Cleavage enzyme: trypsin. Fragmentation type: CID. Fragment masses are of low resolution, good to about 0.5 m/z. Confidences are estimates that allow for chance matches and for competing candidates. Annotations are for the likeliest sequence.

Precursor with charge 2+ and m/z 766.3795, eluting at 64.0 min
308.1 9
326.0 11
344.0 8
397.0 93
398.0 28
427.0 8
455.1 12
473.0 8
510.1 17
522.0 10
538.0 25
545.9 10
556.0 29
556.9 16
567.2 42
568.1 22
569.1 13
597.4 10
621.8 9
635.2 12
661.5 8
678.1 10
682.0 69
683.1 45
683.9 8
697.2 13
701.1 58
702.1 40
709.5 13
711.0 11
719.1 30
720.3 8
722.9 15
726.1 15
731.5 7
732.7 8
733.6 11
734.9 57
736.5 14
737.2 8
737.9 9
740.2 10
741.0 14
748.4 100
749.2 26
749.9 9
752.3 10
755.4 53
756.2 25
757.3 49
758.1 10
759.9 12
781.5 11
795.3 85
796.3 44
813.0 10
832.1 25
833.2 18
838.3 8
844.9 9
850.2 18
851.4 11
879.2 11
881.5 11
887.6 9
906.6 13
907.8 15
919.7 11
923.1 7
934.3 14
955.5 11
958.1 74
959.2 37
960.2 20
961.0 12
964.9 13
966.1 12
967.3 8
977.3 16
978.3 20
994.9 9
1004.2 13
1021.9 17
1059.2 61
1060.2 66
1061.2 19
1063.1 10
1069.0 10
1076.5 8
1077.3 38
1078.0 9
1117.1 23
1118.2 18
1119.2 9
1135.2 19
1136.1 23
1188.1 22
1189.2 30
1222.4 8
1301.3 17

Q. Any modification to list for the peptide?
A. No modification to report.

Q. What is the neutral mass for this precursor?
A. 1530.744 Da, found by subtracting 1.00728 from the m/z and multiplying the difference by 2.

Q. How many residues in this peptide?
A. 13 residues.

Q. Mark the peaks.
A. y3 +SYK = 397.0 | y4 +I = 510.1 | y5 +G = 567.2 | y6 +D = 682.0 | y7 +I = 795.3 | y8 +Y = 958.1 | y9 +T = 1059.2 | y11 +LE = 1301.3 | b3 +ETL = 344.0 | b4 +E = 473.0 | b6 +TY = 737.2 | b7 +I = 850.2 | b10 +DGI = 1135.2 | b11 +S = 1222.4 | b3-H2O = 326.0 | b4-H2O = 455.1 | b5-H2O = 556.0 | b6-H2O = 719.1 | b9-H2O = 1004.2 | parent-H2O++ = 757.3 | y3 isotope = 398.0 | b6-H2O isotope = 720.3 | y7 isotope = 796.3 | y8 isotope = 959.2

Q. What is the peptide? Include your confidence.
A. ETLETYIDGISYK
Confidence in the match: 99%

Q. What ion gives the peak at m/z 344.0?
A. That peak, m/z 344.0, is b3: the first 3 residues (ETL), charge 1+.

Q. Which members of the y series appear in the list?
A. y3, y4, y5, y6, y7, y8, y9 and y11.